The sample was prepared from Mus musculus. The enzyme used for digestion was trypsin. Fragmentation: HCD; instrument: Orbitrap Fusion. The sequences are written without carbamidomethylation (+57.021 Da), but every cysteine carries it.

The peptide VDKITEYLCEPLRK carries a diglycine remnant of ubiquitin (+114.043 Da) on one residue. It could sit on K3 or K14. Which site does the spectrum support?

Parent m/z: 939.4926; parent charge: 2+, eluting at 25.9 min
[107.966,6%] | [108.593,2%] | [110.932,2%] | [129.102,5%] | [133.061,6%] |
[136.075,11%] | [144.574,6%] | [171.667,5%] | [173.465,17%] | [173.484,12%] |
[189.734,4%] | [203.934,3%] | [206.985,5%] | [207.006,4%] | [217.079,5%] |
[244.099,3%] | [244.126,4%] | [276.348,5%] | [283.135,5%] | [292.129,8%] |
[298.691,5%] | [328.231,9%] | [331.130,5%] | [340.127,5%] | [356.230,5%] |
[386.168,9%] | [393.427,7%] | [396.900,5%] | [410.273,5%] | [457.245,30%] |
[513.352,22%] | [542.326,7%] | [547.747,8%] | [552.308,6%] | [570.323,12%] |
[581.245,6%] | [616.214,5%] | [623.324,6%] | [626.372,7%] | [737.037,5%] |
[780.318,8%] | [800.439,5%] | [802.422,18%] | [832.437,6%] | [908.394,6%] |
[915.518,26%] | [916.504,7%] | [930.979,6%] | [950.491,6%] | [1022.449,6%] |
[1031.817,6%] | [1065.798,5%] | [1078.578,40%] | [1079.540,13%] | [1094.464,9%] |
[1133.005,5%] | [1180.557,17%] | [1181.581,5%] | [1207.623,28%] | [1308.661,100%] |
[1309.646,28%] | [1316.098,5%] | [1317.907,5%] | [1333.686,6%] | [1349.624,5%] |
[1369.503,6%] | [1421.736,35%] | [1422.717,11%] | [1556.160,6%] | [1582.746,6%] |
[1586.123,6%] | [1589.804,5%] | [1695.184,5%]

Fits K3, not K14: y8 at 1078.578, y10 at 1308.661 and y11 at 1421.736. The modification resides on K3; written in full, VDK[GG]ITEYLCEPLRK.

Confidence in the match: secure
Peaks accounted for: 129.10 [y1-H2O], 136.08 [imm Y], 356.23 [int. K[GG]I], 457.25 [b3], 513.35 [y4], 542.33 [a4], 552.31 [b4-H2O], 570.32 [b4], 802.42 [y6], 832.44 [y12^2], 915.52 [y7], 930.98 [parent-NH3^2], 1078.58 [y8], 1207.62 [y9], 1308.66 [y10], 1421.74 [y11]